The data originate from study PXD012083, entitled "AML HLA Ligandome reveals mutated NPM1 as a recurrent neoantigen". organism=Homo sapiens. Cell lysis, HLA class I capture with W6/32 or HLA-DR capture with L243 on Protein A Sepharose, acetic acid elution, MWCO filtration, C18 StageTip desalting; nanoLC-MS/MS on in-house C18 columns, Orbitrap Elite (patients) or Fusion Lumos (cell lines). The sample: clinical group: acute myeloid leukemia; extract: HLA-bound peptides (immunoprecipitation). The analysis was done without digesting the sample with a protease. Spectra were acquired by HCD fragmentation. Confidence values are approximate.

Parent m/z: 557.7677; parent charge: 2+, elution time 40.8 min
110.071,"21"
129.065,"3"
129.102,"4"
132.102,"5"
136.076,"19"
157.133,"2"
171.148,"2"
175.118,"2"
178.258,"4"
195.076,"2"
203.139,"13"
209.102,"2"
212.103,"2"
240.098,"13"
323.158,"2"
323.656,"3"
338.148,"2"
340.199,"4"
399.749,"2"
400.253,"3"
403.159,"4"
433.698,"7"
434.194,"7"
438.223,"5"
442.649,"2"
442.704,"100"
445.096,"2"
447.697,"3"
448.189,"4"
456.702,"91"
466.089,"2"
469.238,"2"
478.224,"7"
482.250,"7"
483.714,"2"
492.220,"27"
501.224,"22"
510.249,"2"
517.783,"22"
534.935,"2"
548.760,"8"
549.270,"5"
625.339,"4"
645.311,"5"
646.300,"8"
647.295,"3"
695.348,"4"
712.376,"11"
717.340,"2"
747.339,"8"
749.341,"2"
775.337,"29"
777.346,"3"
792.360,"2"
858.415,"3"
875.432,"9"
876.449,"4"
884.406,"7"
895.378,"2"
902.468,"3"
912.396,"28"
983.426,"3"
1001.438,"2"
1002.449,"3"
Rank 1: [Gln->pyro-Glu]-QQYSREHAL
Certainty: 0.99
Modified residues: cyclisation to pyroglutamate on the N-terminus
Monoisotopic mass: 1113.5203 Da
Precursor error: +0.5 ppm
Explained intensity: 59%
Bonds covered: 7 of 8
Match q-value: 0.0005
Precursor neutral mass: 1113.521 Da
Order not fixed by the main ion series: Q1-Q2
Fragment matches:
- b7++, 456.702
- b6, 775.337
- b7, 912.396
- b8++, 492.220
- immonium H, 110.071
- immonium Y, 136.076
- y2, 203.139
- b2, 240.098
- y6, 712.376
- y7, 875.432
- prec-H2O++, 548.760
- a6, 747.339
- b5, 646.300
- a7, 884.406
- y7++, 438.223
- y1, 132.102
- y5, 625.339
- y3, 340.199
- b3, 403.159
- y6-NH3, 695.348
- b7-NH3++, 448.189
- b7-H2O++, 447.697
- y7-NH3, 858.415
- b8, 983.426
- b5++, 323.656
- a2, 212.103
- internal HA, 209.102
- b7-NH3, 895.378
- b8-NH3++, 483.714
- internal EHA, 338.148
- y4, 469.238